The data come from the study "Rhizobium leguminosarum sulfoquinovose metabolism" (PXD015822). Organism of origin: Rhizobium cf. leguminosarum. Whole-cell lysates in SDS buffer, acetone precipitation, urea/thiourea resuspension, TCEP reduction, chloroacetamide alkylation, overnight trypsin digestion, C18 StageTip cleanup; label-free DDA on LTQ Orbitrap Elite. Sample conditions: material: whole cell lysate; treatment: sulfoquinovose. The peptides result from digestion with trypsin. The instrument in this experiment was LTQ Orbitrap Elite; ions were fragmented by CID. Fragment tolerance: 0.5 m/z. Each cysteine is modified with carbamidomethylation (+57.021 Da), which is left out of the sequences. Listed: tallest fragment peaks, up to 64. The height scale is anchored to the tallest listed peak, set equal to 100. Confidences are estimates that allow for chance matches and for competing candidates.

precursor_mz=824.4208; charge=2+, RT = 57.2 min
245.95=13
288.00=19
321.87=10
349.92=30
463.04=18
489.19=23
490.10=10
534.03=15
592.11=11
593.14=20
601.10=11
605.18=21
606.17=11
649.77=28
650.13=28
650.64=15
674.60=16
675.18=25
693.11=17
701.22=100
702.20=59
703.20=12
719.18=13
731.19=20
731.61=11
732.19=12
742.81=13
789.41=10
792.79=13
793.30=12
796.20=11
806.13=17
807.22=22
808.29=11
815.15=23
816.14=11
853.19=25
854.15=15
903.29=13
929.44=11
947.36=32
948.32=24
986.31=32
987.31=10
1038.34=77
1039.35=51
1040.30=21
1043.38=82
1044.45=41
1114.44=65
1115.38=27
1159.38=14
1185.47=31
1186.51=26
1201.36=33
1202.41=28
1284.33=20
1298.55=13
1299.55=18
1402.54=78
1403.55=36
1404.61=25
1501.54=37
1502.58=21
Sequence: YWLAAGGIDPDKDVK
Estimated confidence: very high
PTMs: none; Chemical formula: C76H114N18O23; Precursor mass error: -2.0 ppm; Intensity explained: 57%; Cleavages seen: 11 of 14; Order not shown by the fragments: I8-D9, P10-D11, K12-D13
Identified fragments: 245.95 (y2), 349.92 (b2), 463.04 (b3), 489.19 (y4), 534.03 (b4), 593.14 (y12++), 605.18 (b5), 606.17 (b5 iso1), 649.77 (y13++), 701.22 (y6), 702.20 (y6 iso1), 719.18 (b7), 742.81 (y14++), 815.15 (p-H2O++), 929.44 (y8), 947.36 (b9), 948.32 (b9 iso1), 986.31 (y9), 987.31 (y9 iso1), 1043.38 (y10), 1114.44 (y11), 1115.38 (y11 iso1), 1159.38 (b11), 1185.47 (y12), 1186.51 (y12 iso1), 1298.55 (y13), 1402.54 (b13), 1403.55 (b13 iso1), 1501.54 (b14), 1502.58 (b14 iso1)